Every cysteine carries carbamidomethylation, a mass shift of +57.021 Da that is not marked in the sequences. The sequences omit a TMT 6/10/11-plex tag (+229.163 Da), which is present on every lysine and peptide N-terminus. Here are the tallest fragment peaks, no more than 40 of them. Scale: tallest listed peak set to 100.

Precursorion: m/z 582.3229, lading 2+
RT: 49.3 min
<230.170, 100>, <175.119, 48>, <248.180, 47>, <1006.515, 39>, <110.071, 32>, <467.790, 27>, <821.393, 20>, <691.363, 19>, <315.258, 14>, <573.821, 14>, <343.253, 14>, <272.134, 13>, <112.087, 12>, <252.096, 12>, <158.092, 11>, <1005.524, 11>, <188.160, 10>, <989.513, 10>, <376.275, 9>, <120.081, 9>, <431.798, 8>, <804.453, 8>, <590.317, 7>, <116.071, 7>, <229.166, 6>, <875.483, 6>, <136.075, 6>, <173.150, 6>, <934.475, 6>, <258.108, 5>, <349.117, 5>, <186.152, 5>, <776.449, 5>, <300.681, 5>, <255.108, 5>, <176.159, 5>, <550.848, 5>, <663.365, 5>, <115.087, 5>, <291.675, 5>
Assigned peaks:
230.17 → whole tag
175.12 → y(1)+
821.39 → y(7)+
691.36 → b(4)+
315.26 → a(1)+
343.25 → b(1)+
272.13 → y(2)-NH3+
112.09 → Imm-R-NH3
158.09 → y(1)-NH3+
804.45 → b(5)+
590.32 → b(3)+
875.48 → b(6)+
349.12 → int. SCT
776.45 → a(5)+
663.37 → a(4)+
Rank 1: ISCTIANR, very strong
PTMs: only the fixed ones; Molecular formula: C45[13C]4H87N14[15N]O15S; Error: -1.6 ppm; Share of listed intensity explained: 49%; From protein: Fibronectin (FN1, P07589); Protein positions: 134-141; Species: Bos taurus; Measured neutral mass: 1162.631 Da

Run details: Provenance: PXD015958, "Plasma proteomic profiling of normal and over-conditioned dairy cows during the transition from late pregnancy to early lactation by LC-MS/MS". Species sampled: Bos taurus. The sample: strain: Holstein; material: blood plasma. Protein digestion was performed with trypsin. Instrument for these spectra: Q Exactive Plus.